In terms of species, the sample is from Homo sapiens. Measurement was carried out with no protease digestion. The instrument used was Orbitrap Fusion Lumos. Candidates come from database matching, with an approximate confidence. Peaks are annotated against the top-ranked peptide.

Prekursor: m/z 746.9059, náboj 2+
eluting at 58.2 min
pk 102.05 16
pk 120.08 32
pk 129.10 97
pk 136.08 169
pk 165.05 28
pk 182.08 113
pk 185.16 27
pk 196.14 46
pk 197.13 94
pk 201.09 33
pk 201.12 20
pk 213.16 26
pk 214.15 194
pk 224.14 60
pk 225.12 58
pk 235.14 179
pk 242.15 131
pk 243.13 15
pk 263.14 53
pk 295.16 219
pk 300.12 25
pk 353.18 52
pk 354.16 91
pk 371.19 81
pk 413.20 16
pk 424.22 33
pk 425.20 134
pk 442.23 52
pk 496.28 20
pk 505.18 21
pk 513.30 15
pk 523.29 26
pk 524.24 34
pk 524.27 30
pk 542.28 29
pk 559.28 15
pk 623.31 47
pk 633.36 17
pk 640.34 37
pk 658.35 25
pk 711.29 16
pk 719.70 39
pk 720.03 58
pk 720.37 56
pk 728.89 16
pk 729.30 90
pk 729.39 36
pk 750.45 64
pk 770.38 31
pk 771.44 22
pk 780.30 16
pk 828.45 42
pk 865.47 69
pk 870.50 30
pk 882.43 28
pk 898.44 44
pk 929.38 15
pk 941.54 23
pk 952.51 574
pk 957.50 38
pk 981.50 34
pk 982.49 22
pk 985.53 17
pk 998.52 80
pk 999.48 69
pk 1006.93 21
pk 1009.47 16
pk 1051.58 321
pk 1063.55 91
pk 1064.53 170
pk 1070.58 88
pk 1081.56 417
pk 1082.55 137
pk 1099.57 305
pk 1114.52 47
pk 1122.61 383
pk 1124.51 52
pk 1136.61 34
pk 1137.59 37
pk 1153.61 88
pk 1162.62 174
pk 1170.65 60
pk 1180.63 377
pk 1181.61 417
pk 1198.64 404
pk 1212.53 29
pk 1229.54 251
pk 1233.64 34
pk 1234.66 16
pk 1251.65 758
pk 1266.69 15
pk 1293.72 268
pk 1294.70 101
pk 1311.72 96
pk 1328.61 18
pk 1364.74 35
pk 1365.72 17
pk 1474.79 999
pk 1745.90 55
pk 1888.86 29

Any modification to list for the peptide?
No, nothing to report.

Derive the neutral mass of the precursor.
The expression (m/z − 1.00728) × 2 evaluates to 1491.797 Da.

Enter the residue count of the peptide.
It contains 13 residues.

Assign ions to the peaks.
102.05 -> imm(E), 136.08 -> imm(Y), 182.08 -> y(1), 185.16 -> internal VL-CO, 201.09 -> internal EA, 201.12 -> internal VT, 213.16 -> internal VL, 214.15 -> a(2), 224.14 -> b(2)-H2O, 225.12 -> b(2)-NH3, 242.15 -> b(2), 243.13 -> internal LE, 295.16 -> y(2), 353.18 -> b(3)-H2O, 354.16 -> b(3)-NH3, 371.19 -> b(3), 424.22 -> b(4)-H2O, 425.20 -> b(4)-NH3, 442.23 -> b(4), 523.29 -> b(5)-H2O, 524.27 -> b(5)-NH3, 750.45 -> y(6), 865.47 -> y(7), 882.43 -> b(8)-NH3, 952.51 -> y(8), 981.50 -> b(9)-NH3, 998.52 -> b(9), 1051.58 -> y(9), 1081.56 -> b(10)-H2O, 1082.55 -> b(10)-NH3, 1099.57 -> b(10), 1122.61 -> y(10), 1170.65 -> a(11), 1180.63 -> b(11)-H2O, 1181.61 -> b(11)-NH3, 1198.64 -> b(11), 1233.64 -> y(11)-H2O, 1251.65 -> y(11), 1293.72 -> b(12)-H2O, 1294.70 -> b(12)-NH3, 1311.72 -> b(12), 1364.74 -> y(12)

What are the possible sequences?
QLEAVSDRVTVLY
Reliability: confident

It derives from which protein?
Ubiquinone biosynthesis monooxygenase COQ6, mitochondrial (COQ6, Q9Y2Z9), residues 155 to 167.

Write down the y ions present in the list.
y1, y2, y6, y7, y8, y9, y10, y11 and y12.